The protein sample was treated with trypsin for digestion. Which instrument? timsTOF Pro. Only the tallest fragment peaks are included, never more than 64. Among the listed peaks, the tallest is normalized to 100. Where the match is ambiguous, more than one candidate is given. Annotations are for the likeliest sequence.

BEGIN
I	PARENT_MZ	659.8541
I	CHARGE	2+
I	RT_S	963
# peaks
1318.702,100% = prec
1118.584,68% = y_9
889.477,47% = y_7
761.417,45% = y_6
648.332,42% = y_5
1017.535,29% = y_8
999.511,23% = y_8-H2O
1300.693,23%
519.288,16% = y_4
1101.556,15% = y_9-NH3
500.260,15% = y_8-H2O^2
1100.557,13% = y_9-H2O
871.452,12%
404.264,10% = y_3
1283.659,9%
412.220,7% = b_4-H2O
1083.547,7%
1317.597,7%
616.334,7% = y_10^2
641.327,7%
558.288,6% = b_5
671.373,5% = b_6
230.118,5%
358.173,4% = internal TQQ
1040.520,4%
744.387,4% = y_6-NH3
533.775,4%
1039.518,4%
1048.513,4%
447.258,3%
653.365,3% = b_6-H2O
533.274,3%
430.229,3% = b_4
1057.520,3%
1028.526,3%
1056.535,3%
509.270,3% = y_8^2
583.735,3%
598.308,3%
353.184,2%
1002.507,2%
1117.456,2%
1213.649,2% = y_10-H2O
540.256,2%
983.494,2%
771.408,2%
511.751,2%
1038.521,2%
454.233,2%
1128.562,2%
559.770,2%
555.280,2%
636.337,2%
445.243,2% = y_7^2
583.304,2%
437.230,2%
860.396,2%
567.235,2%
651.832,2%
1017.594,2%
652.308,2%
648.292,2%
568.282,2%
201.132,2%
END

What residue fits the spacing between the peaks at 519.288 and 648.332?
Measured gap 129.044 versus residue mass 129.043: a match to glutamate (E).

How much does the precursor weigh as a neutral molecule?
Neutral mass = 2 × (m/z − 1.00728) = 1317.694 Da.

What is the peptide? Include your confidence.
1. SLTQQLEDTKR	99%

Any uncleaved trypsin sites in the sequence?
1, C-terminal to K10.

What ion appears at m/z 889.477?
m/z 889.477: y_7, the last 7 residues (QLEDTKR), charge 1+.

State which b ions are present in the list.
b4, b5 and b6.